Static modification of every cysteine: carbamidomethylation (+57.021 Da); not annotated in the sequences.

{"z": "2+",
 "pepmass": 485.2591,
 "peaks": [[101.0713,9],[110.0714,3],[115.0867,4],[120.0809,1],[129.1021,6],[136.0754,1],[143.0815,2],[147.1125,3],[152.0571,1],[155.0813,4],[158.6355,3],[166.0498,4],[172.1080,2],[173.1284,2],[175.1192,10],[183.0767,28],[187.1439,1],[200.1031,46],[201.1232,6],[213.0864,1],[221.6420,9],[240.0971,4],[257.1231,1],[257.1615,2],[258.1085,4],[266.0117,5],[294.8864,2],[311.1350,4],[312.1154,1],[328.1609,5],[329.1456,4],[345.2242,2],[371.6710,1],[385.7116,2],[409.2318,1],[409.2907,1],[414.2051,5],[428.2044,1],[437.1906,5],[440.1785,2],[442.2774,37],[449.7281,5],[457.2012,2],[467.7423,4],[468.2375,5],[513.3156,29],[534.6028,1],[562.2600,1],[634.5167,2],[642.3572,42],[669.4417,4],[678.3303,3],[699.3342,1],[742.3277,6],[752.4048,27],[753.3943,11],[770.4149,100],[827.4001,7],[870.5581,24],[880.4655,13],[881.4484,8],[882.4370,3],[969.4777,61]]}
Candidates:
1) AQQEAPAVR (confidence 99%)
Modifications: none; Chemical formula: C40H68N14O14; Theoretical neutral mass: 968.5039 Da; Explained intensity: 67%; Bond coverage: 6 of 8; Protein's organism: Homo sapiens; Observed mass: 968.504 Da; Residues whose order the peaks leave open: A1-Q2, A7-V8
Assignments: [(175.1192, "y_1"), (345.2242, "y_3"), (442.2774, "y_4"), (221.6420, "y_4^2"), (513.3156, "y_5"), (257.1615, "y_5^2"), (642.3572, "y_6"), (770.4149, "y_7"), (385.7116, "y_7^2"), (200.1031, "b_2"), (328.1609, "b_3"), (457.2012, "b_4"), (752.4048, "y_7-H2O"), (753.3943, "y_7-NH3"), (880.4655, "y_8-H2O"), (881.4484, "y_8-NH3"), (183.0767, "b_2-NH3"), (311.1350, "b_3-NH3"), (440.1785, "b_4-NH3"), (172.1080, "a_2"), (240.0971, "internal-QE-H2O"), (257.1231, "internal-QQ"), (258.1085, "internal-QE"), (329.1456, "internal-QEA"), (101.0713, "imm. Q")]

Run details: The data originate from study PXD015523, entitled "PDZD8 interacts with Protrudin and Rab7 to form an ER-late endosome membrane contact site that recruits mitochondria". Organism of origin: Homo sapiens. Sample details: strain: HCT116; material: cells; treatment: DSP crosslinking; extract: immunoprecipitation, on-bead tryptic digest. Enzyme: trypsin. Measured on Q Exactive Plus. Where isotope peaks gave a fragment's charge, it was converted to its singly charged m/z.